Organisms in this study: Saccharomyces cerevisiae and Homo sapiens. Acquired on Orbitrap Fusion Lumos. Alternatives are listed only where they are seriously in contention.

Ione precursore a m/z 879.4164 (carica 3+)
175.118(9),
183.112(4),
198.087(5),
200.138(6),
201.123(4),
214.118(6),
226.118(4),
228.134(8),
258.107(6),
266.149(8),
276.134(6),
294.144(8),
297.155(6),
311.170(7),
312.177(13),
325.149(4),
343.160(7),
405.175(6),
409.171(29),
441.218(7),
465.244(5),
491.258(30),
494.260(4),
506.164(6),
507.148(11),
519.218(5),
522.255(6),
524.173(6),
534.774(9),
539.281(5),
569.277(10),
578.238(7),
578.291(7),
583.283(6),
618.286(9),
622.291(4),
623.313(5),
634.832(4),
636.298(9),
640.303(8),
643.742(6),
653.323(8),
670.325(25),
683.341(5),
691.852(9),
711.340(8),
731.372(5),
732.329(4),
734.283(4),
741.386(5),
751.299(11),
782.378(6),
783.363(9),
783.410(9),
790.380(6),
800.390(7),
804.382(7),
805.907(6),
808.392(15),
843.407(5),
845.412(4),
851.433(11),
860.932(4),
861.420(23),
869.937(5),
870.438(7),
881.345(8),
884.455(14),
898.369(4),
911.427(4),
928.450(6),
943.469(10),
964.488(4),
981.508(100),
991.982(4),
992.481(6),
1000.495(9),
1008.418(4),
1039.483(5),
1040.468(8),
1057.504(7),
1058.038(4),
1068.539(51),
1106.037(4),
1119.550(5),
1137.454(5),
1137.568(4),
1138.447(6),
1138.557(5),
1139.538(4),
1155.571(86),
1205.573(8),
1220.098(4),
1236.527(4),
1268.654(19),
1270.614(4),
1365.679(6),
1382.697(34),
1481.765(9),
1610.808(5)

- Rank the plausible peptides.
    QS[Phospho]LDLNFQEVNLSSPTLTQEHR (almost certain)

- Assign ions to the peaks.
  175.118 = y1, 183.112 = LS-H2O internal, 198.087 = b2-H3PO4, 200.138 = LN-CO internal, 201.123 = LS internal, 214.118 = VN internal, 228.134 = LN internal, 258.107 = QE internal, 276.134 = y4-H2O(2+), 311.170 = b3-H3PO4, 312.177 = y2, 343.160 = DLN internal, 405.175 = FQE internal, 441.218 = y3, 491.258 = y8(2+), 506.164 = b4-H2O, 507.148 = b4-NH3, 519.218 = NFQE internal, 524.173 = b4, 534.774 = y9(2+), 539.281 = b5-H3PO4, 569.277 = y4, 578.291 = y10(2+), 634.832 = y11(2+), 653.323 = b6-H3PO4, 670.325 = y5, 683.341 = y12-NH3(2+), 691.852 = y12(2+), 741.386 = y13(2+), 751.299 = b6, 783.410 = y6, 800.390 = b7-H3PO4, 805.907 = y14(2+), 860.932 = y15-H2O(2+), 861.420 = y15-NH3(2+), 869.937 = y15(2+), 870.438 = y15(2+)+i, 881.345 = b7-NH3, 884.455 = y7, 898.369 = b7, 928.450 = b8-H3PO4, 943.469 = y16(2+), 964.488 = y8-NH3, 981.508 = y8, 991.982 = y17-NH3(2+), 992.481 = y17-NH3(2+)+i, 1000.495 = y17(2+), 1008.418 = b8-H2O, 1068.539 = y9, 1106.037 = y19-NH3(2+), 1137.454 = b9-H2O, 1137.568 = y10-H2O, 1138.447 = b9-NH3, 1138.557 = y10-H2O+i, 1155.571 = y10, 1236.527 = b10-H2O, 1268.654 = y11, 1365.679 = y12-NH3, 1382.697 = y12, 1481.765 = y13, 1610.808 = y14

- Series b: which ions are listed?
  b4, b6 and b7.

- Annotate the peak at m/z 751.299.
  m/z 751.299 is due to b6, that is, the first 6 residues (QSLDLN), charge 1+.